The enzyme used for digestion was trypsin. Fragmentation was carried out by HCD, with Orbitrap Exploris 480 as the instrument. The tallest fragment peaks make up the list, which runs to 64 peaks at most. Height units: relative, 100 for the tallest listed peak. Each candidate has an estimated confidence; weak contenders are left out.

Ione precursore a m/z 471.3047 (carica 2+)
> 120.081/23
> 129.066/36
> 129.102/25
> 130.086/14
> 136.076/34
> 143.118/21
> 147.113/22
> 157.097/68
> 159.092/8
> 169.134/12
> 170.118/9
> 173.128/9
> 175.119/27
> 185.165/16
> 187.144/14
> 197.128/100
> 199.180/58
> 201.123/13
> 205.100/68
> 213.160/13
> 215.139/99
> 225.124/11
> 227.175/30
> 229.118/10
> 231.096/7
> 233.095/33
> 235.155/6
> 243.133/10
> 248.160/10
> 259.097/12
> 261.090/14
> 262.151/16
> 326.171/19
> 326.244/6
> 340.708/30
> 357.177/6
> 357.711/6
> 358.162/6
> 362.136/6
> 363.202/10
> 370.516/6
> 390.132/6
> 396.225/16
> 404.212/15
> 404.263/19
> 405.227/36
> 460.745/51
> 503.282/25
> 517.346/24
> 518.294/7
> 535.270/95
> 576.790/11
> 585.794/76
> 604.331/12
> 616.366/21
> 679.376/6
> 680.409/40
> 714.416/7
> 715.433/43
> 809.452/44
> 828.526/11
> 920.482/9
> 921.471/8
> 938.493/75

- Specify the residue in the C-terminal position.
  K, lysine.

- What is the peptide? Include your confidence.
    ILVIVGAEK 0.99

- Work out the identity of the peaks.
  {"129.102": "y1-H2O+", "130.086": "y1-NH3+", "147.113": "y1+", "199.180": "a2+", "227.175": "b2+", "326.244": "b3+", "404.212": "y4+", "503.282": "y5+", "616.366": "y6+", "715.433": "y7+", "828.526": "y8+"}

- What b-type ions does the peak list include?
  b2 and b3.

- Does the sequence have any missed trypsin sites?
  No missed cleavages.